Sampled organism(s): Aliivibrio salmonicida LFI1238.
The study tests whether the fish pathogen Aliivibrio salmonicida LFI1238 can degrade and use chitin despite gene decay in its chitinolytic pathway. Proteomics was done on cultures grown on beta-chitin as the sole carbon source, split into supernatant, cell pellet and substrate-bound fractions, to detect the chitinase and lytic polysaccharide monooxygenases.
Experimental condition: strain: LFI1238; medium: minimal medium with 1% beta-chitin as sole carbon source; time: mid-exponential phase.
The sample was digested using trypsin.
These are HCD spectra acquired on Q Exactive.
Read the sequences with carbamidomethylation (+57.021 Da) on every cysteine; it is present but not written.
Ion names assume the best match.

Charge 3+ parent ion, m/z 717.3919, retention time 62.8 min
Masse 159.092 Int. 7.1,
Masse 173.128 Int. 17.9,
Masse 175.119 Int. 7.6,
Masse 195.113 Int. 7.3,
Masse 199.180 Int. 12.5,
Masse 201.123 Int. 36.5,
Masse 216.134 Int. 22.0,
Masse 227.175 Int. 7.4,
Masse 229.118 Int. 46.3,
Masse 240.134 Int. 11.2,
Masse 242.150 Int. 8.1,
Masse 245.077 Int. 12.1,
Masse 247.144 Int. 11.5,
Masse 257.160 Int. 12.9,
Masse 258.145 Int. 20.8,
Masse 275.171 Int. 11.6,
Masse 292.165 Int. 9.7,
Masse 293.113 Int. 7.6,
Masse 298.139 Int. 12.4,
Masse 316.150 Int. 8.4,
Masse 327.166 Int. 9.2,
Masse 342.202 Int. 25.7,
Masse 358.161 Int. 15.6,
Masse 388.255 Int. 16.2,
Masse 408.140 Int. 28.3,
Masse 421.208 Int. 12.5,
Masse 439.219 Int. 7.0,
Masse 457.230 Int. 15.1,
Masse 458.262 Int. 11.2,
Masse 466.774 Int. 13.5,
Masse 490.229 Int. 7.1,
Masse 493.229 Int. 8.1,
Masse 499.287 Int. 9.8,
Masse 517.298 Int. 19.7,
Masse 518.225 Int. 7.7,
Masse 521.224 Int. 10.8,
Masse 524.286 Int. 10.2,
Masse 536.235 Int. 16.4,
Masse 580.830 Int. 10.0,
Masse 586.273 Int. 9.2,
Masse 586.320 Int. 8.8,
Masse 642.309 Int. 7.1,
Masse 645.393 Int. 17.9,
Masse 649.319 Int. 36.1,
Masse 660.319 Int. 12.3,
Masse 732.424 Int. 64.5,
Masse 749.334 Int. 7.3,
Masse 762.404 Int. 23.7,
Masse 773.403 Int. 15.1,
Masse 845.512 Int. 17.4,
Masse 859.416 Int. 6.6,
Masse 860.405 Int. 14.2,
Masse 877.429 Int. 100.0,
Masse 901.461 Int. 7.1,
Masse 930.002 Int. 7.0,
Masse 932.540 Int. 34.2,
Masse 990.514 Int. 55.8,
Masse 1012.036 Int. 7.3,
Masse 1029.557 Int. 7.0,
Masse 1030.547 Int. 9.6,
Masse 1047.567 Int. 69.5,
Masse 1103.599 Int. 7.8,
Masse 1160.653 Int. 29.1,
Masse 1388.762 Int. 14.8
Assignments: 173.128 (internal-SI-CO), 199.180 (internal-LI-CO), 201.123 (internal-SI), 216.134 (internal-SK), 227.175 (internal-LI), 229.118 (internal-DL), 242.150 (internal-LQ), 245.077 (internal-ED), 257.160 (y2-H2O), 258.145 (y2-NH3), 275.171 (y2), 292.165 (b2), 293.113 (internal-YE), 298.139 (internal-IDS-H2O), 316.150 (internal-IDS), 342.202 (internal-DLI), 358.161 (internal-EDL), 388.255 (y3), 408.140 (internal-YED), 421.208 (b3), 439.219 (b7 2+), 457.230 (internal-DLID), 458.262 (y8-NH3 2+), 466.774 (y8 2+), 499.287 (y4-H2O), 517.298 (y4), 518.225 (b4-H2O), 521.224 (internal-YEDL), 524.286 (y9 2+), 536.235 (b4), 580.830 (y10 2+), 645.393 (y5), 649.319 (b5), 732.424 (y6), 762.404 (b6), 845.512 (y7), 859.416 (b7-H2O), 860.405 (b7-NH3), 877.429 (b7), 930.002 (y16 2+), 932.540 (y8), 990.514 (b8), 1029.557 (y9-H2O), 1030.547 (y9-NH3), 1047.567 (y9), 1103.599 (b9), 1160.653 (y10), 1388.762 (y12)
Peptide candidates:
  KYEDLIDIIDSISKELQK, 0.99
PTMs: none; Formula: C96H160N22O33; Theoretical neutral mass: 2149.1518 Da; Precursor mass error: +1.0 ppm; Explained intensity: 87%; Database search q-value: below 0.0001; Measured neutral mass: 2149.154 Da; Stretches of unproven order: K1-Y2, Q17-K18